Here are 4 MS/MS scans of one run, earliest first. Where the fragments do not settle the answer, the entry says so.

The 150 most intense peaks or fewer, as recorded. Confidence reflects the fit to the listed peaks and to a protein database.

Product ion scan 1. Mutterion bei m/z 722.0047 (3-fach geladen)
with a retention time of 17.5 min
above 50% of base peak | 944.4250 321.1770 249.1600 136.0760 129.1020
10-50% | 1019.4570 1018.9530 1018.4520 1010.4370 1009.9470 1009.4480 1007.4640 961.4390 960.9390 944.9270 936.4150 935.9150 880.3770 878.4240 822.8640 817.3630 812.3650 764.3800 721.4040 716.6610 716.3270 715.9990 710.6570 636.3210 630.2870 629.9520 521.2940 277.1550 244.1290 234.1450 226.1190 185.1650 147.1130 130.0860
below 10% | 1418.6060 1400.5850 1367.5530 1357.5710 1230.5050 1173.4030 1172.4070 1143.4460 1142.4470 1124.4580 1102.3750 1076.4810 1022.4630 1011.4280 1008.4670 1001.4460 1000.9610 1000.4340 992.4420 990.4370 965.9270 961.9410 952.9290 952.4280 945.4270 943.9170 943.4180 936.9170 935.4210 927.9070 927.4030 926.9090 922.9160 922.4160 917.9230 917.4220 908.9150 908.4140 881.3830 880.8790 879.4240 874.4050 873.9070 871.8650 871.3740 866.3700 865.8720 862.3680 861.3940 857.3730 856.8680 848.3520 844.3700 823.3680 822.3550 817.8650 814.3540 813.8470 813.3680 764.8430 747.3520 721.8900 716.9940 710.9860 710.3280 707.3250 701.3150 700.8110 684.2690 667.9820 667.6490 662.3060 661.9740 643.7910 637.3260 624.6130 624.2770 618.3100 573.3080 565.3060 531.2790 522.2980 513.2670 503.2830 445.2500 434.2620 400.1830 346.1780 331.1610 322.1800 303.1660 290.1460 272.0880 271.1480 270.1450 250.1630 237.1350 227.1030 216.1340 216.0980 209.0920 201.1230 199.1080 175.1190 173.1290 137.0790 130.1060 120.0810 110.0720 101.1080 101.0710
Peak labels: y1 +K at 147.11, y2 +S at 234.15, y3 +S at 321.18, y4 +I at 434.26, y5 +S at 521.29, y6 +D at 636.32, y7 +Q at 764.38, y14^2 at 817.36, b5 at 531.28, b12^2 at 700.81, b13^2 +Q at 764.84, b14^2 +D at 822.36, b15^2 +S at 865.87, b16^2 +I at 922.42, b17^2 +S at 965.93, b18^2 +S at 1009.45, y1-H2O at 129.10, y1-NH3 at 130.09, y2-H2O at 216.13, y3-H2O at 303.17, y5-H2O at 503.28, y6-H2O at 618.31, y7-NH3 at 747.35, b5-H2O at 513.27, b9-H2O at 1007.46, b14-NH3^2 at 813.85, b15-H2O^2 at 856.87, b15-NH3^2 at 857.37, b18-H2O^2 at 1000.43, p-H2O^3 at 716.00, p-NH3^3 at 716.33, imm(Q) at 101.07, imm(K) at 101.11, imm(H) at 110.07, y1-H2O isotope at 130.11, y3 isotope at 322.18, y5 isotope at 522.30, y6 isotope at 637.33, b12^2 isotope at 701.32, p-NH3^3 isotope at 716.66, p-NH3^3 2nd isotope at 716.99, b14-NH3^2 isotope at 814.35, y14^2 isotope at 817.87, b14^2 isotope at 822.86, b14^2 2nd isotope at 823.37, b15^2 isotope at 866.37, b16^2 isotope at 922.92, b9-H2O isotope at 1008.47, b18^2 isotope at 1009.95
Potential peptides: {"DTSKVM(+15.99)N(-17.03)HIC(+57.02)SKQDSISSK": "fair, 75%", "something unlisted": "speculative, 25%"}
Measured neutral mass: 2162.992 Da

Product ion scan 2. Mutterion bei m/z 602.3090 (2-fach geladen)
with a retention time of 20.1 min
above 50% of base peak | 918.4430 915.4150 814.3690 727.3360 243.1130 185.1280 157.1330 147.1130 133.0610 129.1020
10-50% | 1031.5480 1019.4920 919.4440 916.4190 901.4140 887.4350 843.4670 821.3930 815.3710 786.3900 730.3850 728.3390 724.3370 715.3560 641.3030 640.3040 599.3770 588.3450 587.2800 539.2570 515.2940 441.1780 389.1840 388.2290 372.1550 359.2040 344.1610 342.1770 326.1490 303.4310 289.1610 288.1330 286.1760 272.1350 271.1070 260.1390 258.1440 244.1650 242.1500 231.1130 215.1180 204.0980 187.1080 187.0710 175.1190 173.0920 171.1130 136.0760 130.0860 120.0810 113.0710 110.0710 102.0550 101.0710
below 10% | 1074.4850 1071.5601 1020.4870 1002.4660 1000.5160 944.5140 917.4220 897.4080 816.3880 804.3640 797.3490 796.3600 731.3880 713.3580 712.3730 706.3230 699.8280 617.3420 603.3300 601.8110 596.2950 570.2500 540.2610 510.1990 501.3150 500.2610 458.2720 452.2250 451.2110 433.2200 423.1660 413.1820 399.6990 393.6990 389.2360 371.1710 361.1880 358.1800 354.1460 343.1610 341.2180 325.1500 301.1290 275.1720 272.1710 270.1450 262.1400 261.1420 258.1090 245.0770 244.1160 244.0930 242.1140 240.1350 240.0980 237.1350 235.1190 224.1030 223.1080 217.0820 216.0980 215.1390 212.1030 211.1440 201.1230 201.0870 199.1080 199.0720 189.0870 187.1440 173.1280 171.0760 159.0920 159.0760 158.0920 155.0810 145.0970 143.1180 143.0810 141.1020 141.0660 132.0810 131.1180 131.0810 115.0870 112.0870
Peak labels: y1 +N at 133.06, y2 +A at 204.10, y6 at 587.28, y7 +H at 724.34, y8 +P at 821.39, y9 +P at 918.44, y10 +T at 1019.49, b2 +AI at 185.13, b3 +T at 286.18, b6 +PPH at 617.34, b10 at 1000.52, b11 +A at 1071.56, y2-NH3 at 187.07, y6-NH3 at 570.25, y7-H2O at 706.32, y8-NH3 at 804.36, y9-NH3 at 901.41, y9-NH3^2 at 451.21, y10-NH3 at 1002.47, a2 at 157.13, int. TPPH at 433.22, int. PPHPA at 500.26, imm(Q) at 101.07, imm(H) at 110.07, y9 isotope at 919.44, y10 isotope at 1020.49
Potential peptides: {"AITPPHPASQAN": "firm, 99%"}
Monoisotopic mass: 1202.6044 Da
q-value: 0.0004
Measured neutral mass: 1202.603 Da

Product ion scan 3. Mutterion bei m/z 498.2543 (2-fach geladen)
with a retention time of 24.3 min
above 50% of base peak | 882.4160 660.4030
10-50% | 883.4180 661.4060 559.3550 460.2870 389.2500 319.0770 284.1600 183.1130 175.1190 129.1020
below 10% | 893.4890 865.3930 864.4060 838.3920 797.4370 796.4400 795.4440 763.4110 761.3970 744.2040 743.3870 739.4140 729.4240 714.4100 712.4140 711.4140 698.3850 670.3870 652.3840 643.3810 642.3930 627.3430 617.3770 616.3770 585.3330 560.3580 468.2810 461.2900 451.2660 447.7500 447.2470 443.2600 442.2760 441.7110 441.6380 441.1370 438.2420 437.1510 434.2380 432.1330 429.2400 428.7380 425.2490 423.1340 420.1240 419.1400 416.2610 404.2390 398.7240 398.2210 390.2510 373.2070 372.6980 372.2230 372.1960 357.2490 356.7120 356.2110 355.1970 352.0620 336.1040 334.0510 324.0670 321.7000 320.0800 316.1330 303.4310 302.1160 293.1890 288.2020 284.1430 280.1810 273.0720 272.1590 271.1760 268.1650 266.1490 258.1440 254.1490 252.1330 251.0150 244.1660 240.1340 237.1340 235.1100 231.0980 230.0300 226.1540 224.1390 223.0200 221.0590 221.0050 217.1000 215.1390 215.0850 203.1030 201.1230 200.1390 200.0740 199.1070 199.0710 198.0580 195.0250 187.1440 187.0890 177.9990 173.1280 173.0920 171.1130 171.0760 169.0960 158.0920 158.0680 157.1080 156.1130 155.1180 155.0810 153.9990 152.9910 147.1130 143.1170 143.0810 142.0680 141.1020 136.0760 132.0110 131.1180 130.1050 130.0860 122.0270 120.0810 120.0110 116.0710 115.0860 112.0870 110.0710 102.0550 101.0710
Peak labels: y1 +R at 175.12, y2 +L at 288.20, y3 +T at 389.25, y4 +A at 460.29, y5 +V at 559.36, y5^2 at 280.18, y6 +T at 660.40, y7 +C(+119.00) at 882.42, y7^2 at 441.71, b2 +LC(+119.00) at 336.10, b3 +T at 437.15, y1-H2O at 157.11, y1-NH3 at 158.09, y2-NH3 at 271.18, y3-NH3 at 372.22, y4-H2O at 442.28, y4-NH3 at 443.26, y6-H2O at 642.39, y6-NH3 at 643.38, y6-H2O^2 at 321.70, y7-H2O at 864.41, y7-NH3 at 865.39, b3-H2O at 419.14, int. VA-CO at 143.12, int. AT-H2O at 155.08, int. VA at 171.11, int. AT at 173.09, int. TV-CO at 173.13, int. TV-H2O at 183.11, int. TL-CO at 187.14, int. TV at 201.12, int. TL at 215.14, int. TVA-H2O at 254.15, int. TVA at 272.16, int. C(+119.00)T at 324.07, int. TVAT at 373.21, int. C(+119.00)TV at 423.13, imm(R-NH3) at 112.09, y3 isotope at 390.25, y4 isotope at 461.29, y5 isotope at 560.36, y6 isotope at 661.41, y7 isotope at 883.42
Potential peptides: {"LC(+119.00)TVATLR": "good, 90%"}
Monoisotopic mass: 994.4940 Da
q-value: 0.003
Measured neutral mass: 994.494 Da

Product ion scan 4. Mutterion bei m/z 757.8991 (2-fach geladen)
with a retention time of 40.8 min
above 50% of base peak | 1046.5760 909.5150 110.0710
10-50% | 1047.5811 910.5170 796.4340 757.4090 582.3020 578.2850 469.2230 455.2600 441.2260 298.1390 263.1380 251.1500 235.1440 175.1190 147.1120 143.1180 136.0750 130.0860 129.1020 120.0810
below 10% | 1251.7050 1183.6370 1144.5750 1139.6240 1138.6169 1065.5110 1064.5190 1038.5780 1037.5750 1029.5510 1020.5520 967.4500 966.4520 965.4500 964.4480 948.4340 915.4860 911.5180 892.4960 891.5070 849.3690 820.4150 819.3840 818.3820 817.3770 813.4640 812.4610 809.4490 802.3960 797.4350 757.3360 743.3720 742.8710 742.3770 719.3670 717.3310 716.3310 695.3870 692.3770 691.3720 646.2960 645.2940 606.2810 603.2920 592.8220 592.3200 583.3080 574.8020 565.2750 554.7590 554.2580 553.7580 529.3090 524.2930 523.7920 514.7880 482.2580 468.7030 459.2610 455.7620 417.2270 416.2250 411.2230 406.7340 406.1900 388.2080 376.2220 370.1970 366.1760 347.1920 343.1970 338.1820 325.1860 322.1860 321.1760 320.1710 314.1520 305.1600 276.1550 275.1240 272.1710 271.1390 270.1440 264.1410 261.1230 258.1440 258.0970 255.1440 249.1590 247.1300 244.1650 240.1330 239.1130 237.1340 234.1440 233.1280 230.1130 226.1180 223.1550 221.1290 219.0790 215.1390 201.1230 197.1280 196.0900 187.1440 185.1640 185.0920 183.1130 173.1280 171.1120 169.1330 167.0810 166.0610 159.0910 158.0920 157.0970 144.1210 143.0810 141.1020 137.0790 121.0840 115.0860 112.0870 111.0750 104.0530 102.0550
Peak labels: y1 +R at 175.12, y2 +F at 322.19, y4 +PY at 582.30, y5 +I at 695.39, y6 +T at 796.43, y7 +L at 909.52, y7^2 at 455.26, y8 +H at 1046.58, y8^2 at 523.79, y9 +H at 1183.64, y9^2 at 592.32, b2 +MS at 219.08, b4 +LH at 469.22, b5 +H at 606.28, b6 +L at 719.37, b7 +T at 820.42, y1-NH3 at 158.09, y2-NH3 at 305.16, y4-NH3 at 565.28, y7-H2O at 891.51, y7-NH3 at 892.50, y8-NH3 at 1029.55, y8-H2O^2 at 514.79, b3-H2O at 314.15, b7-H2O at 802.40, b8-H2O at 915.49, a4 at 441.23, a5 at 578.29, a6 at 691.37, int. SL-CO at 173.13, int. SL-H2O at 183.11, int. LT-CO at 187.14, int. LT-H2O at 197.13, int. SL at 201.12, int. LT at 215.14, int. LH-CO at 223.16, int. PY-CO at 233.13, int. HH-CO at 247.13, int. LH at 251.15, int. PY at 261.12, int. HH at 275.12, int. SLH-H2O at 320.17, int. SLH at 338.18, int. LHH at 388.21, imm(M) at 104.05, imm(H) at 110.07, imm(R-NH3) at 112.09, imm(F) at 120.08, imm(Y) at 136.08, imm(H) isotope at 111.08, imm(F) isotope at 121.08, imm(Y) isotope at 137.08, y7^2 isotope at 455.76, y8^2 isotope at 524.29, y4 isotope at 583.31, y9^2 isotope at 592.82, a6 isotope at 692.38, y6 isotope at 797.44, y7 isotope at 910.52, y7 2nd isotope at 911.52, y8 isotope at 1047.58
Potential peptides: {"MSLHHLTIPYFR": "firm, 99%"}
Monoisotopic mass: 1513.7864 Da
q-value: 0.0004
Measured neutral mass: 1513.784 Da

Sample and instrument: Species listed for the study: Homo sapiens and Mycobacterium tuberculosis H37Rv. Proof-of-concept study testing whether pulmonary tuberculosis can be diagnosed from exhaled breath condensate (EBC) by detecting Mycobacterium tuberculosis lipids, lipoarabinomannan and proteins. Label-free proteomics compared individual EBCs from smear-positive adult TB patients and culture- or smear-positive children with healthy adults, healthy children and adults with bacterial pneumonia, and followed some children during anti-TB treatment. Conditions of this sample: material: exhaled breath condensate; extract: total protein, trypsin digest. enzyme=trypsin. Data acquired on Q Exactive HF-X.